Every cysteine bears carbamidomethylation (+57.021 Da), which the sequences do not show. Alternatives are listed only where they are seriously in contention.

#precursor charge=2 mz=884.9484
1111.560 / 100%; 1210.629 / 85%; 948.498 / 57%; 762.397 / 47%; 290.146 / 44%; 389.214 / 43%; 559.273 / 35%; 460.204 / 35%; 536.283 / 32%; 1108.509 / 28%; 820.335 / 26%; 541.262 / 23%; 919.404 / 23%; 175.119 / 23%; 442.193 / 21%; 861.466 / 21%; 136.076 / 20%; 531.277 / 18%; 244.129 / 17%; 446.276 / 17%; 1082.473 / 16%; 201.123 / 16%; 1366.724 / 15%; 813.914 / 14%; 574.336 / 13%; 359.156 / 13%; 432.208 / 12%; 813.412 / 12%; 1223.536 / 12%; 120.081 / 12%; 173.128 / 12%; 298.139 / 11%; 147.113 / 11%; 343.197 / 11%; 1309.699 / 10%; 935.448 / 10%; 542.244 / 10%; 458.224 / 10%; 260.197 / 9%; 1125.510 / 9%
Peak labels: 147.11 = y1 +K, 260.20 = y2 +L, 446.28 = y3 +W, 574.34 = y4 +Q, 762.40 = y6 +GM, 861.47 = y7 +V, 948.50 = y8 +S, 1111.56 = y9 +Y, 1210.63 = y10 +V, 1309.70 = y11 +V, 1366.72 = y12 +G, 201.12 = b2 +VT, 460.20 = b5 +DSG, 559.27 = b6 +V, 298.14 = b3-H2O, 442.19 = b5-H2O, 541.26 = b6-H2O, 173.13 = a2, 432.21 = a5, 531.28 = a6, 244.13 = internal-SGV, 343.20 = internal-SGVV, 359.16 = internal-DSGV, 136.08 = Y immonium
Potential peptides:
* VTDSGVVYSVGMQWLK: 0.99
Modifications: none
Theoretical neutral mass: 1767.8866 Da
Explained intensity: 66%
Backbone bonds with an ion: 12 of 15
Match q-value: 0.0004
Protein's organism: Homo sapiens
Observed mass: 1767.882 Da
Specificity: one end was not made by the enzyme
Order not fixed by the main ion series: V1-T2, D3-S4, G11-M12

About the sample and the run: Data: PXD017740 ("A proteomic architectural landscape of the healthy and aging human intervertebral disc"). Sample: Homo sapiens. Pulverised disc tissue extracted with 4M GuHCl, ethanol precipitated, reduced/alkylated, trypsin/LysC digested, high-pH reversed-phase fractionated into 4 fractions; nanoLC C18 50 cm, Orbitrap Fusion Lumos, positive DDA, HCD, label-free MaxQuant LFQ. Digestion was done with trypsin. Precursors were fragmented using HCD; instrument: Orbitrap Fusion Lumos.